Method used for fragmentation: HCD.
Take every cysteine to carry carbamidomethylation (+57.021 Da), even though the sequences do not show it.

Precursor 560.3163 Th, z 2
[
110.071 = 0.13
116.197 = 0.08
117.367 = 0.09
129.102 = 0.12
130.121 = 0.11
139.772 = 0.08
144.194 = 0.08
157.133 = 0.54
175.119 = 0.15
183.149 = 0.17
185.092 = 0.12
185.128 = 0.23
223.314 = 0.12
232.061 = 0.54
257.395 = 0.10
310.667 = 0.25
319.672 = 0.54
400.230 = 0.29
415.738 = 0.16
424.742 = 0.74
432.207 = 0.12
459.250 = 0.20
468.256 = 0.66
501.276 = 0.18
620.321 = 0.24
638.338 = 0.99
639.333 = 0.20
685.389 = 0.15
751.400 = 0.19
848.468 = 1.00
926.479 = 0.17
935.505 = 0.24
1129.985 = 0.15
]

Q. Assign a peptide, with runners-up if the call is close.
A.
* ALSPIHTPQR (99%)

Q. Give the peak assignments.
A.
ion	m/z
y7	848.47
y5	638.34
y7++	424.74
y8++	468.26
y5++	319.67
a2	157.13
y3	400.23
y5-H2O++	310.67
y5-H2O	620.32
y8	935.51
b2	185.13
y8-H2O++	459.25
y4	501.28
y7-H2O++	415.74
y1	175.12
H immonium	110.07
internal SP	185.09

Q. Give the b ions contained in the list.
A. b2.